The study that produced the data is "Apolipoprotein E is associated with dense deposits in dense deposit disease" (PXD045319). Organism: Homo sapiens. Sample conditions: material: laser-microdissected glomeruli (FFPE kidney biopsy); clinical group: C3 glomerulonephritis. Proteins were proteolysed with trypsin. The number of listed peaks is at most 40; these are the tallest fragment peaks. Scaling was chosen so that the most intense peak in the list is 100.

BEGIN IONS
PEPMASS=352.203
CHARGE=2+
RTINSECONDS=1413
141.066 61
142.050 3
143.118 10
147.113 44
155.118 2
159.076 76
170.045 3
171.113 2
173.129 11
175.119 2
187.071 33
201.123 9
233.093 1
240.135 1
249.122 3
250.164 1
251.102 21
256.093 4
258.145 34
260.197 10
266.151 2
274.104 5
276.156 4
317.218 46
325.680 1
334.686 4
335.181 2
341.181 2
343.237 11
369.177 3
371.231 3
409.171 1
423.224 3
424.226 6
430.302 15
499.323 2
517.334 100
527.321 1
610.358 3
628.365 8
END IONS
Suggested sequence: GESLGIK (almost certain, 99%)
PTMs: none | Calculated monoisotopic mass: 702.3912 Da | Matched intensity: 75% | Cleavages seen: 5 of 6 | Protein match: Cysteine and glycine-rich protein 1 (CSRP1, P21291) | Species: Homo sapiens | Observed mass: 702.391 Da
Peak labels: y1 at 147.113, y2 at 260.197, y3 at 317.218, y4 at 430.302, y5 at 517.334, b2 at 187.071, b3 at 274.104, y5-H2O at 499.323, y5-H2O^2 at 250.164, y6-H2O at 628.365, b3-H2O at 256.093, b4-H2O at 369.177, a2 at 159.076, internal-LG-CO at 143.118, internal-LG at 171.113, internal-SL-CO at 173.129, internal-SL at 201.123, internal-SLG-H2O at 240.135, internal-SLG at 258.145, internal-SLGI at 371.231